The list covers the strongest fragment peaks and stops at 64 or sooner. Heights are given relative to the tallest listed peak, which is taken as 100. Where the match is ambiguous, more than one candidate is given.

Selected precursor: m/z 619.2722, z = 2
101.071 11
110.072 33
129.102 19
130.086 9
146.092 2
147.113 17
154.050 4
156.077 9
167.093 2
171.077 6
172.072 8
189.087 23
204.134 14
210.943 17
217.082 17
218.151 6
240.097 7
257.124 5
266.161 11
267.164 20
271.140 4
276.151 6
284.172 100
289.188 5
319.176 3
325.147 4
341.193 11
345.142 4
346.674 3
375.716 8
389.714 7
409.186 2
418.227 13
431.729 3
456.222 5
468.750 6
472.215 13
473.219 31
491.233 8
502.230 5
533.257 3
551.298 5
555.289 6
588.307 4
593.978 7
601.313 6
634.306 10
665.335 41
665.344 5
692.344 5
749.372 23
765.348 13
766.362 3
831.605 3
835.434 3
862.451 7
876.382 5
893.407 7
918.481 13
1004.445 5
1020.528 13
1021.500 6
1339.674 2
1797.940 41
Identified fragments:
m/z 147.113: y1
m/z 218.151: y2
m/z 289.188: y3
m/z 418.227: y4
m/z 533.257: y5
m/z 634.306: y6
m/z 765.348: y7
m/z 893.407: y8
m/z 217.082: b2
m/z 345.142: b3
m/z 129.102: y1-H2O
m/z 130.086: y1-NH3
m/z 876.382: y8-NH3
m/z 1004.445: y9-NH3
m/z 502.230: y9-H2O 2+
m/z 189.087: a2
m/z 101.071: Q immonium
Candidates, best first: {"SEQQMTN(deam)EAAK": "99%"}
Modifications: deamidation on N7
Error: +0.5 ppm
Backbone bonds with an ion: 9 of 10
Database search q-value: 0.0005
Source protein: Coproheme decarboxylase (chdC, P39645)
Organism: Bacillus subtilis
Observed mass: 1236.530 Da
Order not fixed by the main ion series: S1-E2

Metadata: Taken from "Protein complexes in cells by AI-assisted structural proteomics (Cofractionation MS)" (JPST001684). The sample under study is from Bacillus subtilis subsp. subtilis str. 168. The sample: strain: 168. Digestion protease: trypsin. Instrument | Q Exactive.